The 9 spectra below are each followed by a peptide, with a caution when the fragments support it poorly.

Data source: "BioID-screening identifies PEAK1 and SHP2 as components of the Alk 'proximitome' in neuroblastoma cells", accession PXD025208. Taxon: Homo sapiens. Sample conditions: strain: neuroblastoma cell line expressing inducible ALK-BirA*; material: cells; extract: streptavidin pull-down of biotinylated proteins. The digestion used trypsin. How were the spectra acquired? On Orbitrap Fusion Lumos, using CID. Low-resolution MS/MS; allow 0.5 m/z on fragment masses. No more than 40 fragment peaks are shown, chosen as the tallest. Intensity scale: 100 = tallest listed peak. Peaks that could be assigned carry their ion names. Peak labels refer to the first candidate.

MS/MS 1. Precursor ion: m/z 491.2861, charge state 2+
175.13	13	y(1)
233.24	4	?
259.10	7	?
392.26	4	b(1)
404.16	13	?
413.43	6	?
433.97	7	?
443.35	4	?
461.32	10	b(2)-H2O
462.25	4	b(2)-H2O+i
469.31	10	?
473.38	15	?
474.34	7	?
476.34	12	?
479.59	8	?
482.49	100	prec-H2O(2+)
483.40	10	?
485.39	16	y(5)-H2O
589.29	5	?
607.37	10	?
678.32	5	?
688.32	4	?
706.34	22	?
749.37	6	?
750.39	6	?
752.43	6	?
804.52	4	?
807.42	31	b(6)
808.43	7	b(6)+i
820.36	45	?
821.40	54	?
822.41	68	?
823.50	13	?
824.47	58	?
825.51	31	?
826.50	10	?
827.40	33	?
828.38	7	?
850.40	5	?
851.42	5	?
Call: [TMTpro]-SSTLGGR (85%)
PTMs: a TMTpro tag on the N-terminus
Precursor error: +0.1 ppm
Protein's organism: Homo sapiens

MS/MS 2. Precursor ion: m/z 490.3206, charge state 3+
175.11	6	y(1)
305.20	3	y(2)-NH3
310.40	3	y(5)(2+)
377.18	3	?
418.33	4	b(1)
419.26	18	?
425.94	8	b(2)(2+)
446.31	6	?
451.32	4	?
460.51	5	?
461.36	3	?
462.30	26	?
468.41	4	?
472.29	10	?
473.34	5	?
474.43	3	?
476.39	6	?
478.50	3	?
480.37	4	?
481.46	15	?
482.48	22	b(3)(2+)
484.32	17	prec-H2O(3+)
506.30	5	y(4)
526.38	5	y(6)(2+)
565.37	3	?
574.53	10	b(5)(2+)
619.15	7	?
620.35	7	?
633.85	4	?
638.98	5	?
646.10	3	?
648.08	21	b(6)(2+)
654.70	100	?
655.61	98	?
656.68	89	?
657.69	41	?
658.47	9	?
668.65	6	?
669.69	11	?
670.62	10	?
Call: [TMTpro]-IK[TMTpro]LPSFR (95%)
PTMs: a TMTpro tag on the N-terminus and a TMTpro tag on K2
Precursor error: -1.6 ppm
Protein's organism: Homo sapiens

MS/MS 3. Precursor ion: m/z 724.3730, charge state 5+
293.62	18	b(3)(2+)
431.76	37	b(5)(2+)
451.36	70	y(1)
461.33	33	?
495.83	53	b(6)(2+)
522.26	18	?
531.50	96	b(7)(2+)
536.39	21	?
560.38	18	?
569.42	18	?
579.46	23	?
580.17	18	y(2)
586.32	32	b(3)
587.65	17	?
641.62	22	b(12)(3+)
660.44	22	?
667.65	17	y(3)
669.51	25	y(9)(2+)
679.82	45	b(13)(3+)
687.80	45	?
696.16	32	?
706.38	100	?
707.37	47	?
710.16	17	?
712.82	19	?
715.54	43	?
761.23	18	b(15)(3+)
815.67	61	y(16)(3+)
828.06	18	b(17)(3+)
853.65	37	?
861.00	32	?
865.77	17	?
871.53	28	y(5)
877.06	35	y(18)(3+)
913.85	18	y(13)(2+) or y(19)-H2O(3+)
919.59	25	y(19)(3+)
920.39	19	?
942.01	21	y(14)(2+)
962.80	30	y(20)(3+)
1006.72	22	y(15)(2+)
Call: [TMTpro]-SGHFEQAIK[TMTpro]EGEDMIAEEHFGSEK[TMTpro] (99%)
PTMs: a TMTpro tag on the N-terminus, a TMTpro tag on K9 and a TMTpro tag on K24
Precursor error: -0.1 ppm
Protein's organism: Homo sapiens

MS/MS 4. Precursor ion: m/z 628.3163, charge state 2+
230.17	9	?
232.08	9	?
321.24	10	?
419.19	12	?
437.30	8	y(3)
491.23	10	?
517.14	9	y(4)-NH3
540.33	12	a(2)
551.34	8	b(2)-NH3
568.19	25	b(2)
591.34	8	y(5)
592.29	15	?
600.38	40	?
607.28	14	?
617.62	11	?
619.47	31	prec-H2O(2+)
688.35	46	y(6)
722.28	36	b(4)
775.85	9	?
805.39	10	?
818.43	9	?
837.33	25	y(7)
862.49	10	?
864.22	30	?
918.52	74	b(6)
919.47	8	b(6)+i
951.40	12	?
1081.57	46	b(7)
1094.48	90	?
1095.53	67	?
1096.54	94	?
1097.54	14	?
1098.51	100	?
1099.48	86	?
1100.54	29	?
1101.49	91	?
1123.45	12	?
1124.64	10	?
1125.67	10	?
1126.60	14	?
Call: [TMTpro]-NC[Methylthio]PGPVYR (99%)
PTMs: a TMTpro tag on the N-terminus and methylthio (MMTS) blocking on C2
Precursor error: +0.5 ppm
Protein's organism: Homo sapiens

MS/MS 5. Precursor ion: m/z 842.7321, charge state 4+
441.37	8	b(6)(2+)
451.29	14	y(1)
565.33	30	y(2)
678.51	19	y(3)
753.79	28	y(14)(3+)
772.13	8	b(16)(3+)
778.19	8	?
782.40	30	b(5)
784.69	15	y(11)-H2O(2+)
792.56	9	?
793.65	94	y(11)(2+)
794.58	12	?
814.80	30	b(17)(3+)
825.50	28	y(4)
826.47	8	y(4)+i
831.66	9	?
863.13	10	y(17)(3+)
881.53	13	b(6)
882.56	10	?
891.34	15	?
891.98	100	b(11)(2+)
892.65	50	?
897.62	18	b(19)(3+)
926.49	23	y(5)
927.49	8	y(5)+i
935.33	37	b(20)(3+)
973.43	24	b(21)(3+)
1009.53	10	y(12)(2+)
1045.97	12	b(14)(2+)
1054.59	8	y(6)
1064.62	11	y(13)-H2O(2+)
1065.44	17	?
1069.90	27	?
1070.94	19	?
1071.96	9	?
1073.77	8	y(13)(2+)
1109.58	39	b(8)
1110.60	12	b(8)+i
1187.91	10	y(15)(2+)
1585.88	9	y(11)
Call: [TMTpro]-SSTSDVLDIQK[TMTpro]PPLSHQTFLNK[TMTpro] (99%)
PTMs: a TMTpro tag on the N-terminus, a TMTpro tag on K11 and a TMTpro tag on K22
Precursor error: +0.7 ppm
Protein's organism: Homo sapiens

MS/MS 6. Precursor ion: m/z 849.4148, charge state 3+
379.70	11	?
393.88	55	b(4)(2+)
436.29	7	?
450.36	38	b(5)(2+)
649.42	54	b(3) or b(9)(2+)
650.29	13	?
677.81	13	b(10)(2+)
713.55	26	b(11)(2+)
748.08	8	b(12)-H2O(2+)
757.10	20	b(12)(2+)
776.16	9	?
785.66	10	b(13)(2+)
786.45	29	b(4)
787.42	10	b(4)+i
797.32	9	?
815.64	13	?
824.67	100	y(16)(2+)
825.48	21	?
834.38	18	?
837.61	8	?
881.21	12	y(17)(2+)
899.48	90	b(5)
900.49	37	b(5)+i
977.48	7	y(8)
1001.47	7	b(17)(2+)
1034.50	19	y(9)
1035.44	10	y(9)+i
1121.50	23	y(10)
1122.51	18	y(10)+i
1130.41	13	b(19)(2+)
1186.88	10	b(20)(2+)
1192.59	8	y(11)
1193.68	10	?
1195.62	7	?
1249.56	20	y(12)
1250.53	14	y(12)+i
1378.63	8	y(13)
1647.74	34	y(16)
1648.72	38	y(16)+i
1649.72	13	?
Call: [TMTpro]-ESQHIPTAEGASGSNTEEEIR (99%)
PTMs: a TMTpro tag on the N-terminus
Precursor error: +0.3 ppm
Protein's organism: Homo sapiens

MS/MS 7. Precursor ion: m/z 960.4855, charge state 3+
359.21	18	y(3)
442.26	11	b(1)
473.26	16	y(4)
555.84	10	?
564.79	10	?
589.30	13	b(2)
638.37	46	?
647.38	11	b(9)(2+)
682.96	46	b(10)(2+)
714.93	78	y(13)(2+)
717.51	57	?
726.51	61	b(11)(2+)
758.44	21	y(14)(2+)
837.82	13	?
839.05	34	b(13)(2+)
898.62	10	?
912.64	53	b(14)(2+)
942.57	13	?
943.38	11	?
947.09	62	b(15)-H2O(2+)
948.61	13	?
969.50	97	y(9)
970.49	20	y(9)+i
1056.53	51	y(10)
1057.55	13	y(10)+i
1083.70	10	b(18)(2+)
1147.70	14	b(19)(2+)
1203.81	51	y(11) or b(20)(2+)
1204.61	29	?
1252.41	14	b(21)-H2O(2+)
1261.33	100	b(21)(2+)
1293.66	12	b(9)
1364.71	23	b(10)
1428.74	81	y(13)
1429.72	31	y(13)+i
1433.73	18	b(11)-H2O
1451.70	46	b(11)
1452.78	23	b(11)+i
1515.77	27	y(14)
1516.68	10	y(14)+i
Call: [TMTpro]-HFPTANSSFASPQFSPGTQLNPSR (99%)
PTMs: a TMTpro tag on the N-terminus
Precursor error: +0.8 ppm
Protein's organism: Homo sapiens

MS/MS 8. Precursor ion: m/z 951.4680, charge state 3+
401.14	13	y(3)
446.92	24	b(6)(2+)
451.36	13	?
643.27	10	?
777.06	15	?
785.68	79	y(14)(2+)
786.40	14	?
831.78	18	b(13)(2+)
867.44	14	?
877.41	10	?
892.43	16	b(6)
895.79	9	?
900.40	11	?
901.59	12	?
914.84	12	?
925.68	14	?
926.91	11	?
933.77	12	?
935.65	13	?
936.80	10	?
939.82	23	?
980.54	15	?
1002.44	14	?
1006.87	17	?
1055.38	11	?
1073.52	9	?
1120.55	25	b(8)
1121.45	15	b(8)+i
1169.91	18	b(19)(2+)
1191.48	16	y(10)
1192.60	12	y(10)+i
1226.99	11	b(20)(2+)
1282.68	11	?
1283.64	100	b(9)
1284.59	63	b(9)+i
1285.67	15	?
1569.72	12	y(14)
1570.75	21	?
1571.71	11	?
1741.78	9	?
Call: [TMTpro]-SGSNLELDYPPALLTTDMDNPER (60%)

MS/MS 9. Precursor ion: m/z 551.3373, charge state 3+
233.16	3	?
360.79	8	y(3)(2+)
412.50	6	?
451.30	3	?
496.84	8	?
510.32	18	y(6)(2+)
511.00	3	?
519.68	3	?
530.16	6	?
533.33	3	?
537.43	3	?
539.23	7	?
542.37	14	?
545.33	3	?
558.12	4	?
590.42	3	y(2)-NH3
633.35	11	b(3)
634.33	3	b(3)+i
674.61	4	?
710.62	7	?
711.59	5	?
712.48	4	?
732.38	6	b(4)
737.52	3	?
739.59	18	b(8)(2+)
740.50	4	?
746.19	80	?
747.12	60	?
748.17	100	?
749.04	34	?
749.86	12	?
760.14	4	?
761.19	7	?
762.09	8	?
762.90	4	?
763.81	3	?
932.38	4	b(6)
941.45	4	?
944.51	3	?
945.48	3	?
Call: [TMTpro]-AQEVAELK[TMTpro]R (90%)
PTMs: a TMTpro tag on the N-terminus and a TMTpro tag on K8
Precursor error: -0.8 ppm
Protein's organism: Homo sapiens